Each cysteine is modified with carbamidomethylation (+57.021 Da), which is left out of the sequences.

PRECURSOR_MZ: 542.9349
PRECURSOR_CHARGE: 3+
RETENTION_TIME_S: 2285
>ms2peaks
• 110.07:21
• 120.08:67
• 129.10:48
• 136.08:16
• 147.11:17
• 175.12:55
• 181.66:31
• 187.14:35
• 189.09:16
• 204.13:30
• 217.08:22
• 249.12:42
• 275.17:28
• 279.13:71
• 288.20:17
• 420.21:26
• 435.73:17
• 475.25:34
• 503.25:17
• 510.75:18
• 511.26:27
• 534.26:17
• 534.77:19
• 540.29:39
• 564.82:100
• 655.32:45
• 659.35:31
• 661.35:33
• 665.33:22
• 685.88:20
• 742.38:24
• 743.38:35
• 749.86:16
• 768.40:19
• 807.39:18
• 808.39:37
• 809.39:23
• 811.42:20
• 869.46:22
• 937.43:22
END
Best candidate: KHEHTSELW[Trp->Kynurenin]AEAGK (40%)
Measured neutral mass: 1625.783 Da
Fragment matches: 110.07 = H immonium, 129.10 = y1-H2O, 147.11 = y1, 204.13 = y2, 275.17 = y3, 475.25 = y5, 665.33 = y6

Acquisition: Sampled organism(s): Mycobacterium tuberculosis H37Rv. Digest: trypsin. The instrument was Orbitrap Eclipse.